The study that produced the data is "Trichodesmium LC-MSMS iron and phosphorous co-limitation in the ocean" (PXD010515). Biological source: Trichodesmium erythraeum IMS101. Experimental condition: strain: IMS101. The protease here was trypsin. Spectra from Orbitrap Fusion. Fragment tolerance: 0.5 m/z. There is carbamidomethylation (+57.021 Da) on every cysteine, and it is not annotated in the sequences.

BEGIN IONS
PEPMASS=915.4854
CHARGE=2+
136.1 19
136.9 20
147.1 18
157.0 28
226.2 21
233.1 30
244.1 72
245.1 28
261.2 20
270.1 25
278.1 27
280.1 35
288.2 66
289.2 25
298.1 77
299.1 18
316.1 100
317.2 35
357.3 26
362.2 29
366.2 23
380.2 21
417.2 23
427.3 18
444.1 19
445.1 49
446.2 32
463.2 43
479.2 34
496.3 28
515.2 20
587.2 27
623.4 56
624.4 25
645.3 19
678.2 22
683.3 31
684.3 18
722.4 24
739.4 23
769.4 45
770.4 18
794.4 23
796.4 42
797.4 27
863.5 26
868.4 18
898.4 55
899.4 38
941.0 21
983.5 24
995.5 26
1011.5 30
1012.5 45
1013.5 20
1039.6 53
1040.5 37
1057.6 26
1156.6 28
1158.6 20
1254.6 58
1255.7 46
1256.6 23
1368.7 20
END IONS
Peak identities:
* 147.1 = y1
* 226.2 = y2-H2O
* 244.1 = y2
* 288.2 = a2
* 298.1 = b2-H2O
* 316.1 = b2
* 357.3 = y3
* 445.1 = b3-H2O
* 463.2 = b3
* 623.4 = y5
* 624.4 = y5 isotope
* 645.3 = b5-H2O
* 722.4 = y6
* 995.5 = b8
* 1039.6 = y9
* 1040.5 = y9 isotope
* 1254.6 = y11
* 1255.7 = y11 isotope
Sequence: EWFLSQGFIVHELPK, 0.99
Formula: C89H128N20O22 | Calculated monoisotopic mass: 1828.9512 Da | Backbone bonds with an ion: 10 of 14 | Organism: Trichodesmium erythraeum | Observed mass: 1828.956 Da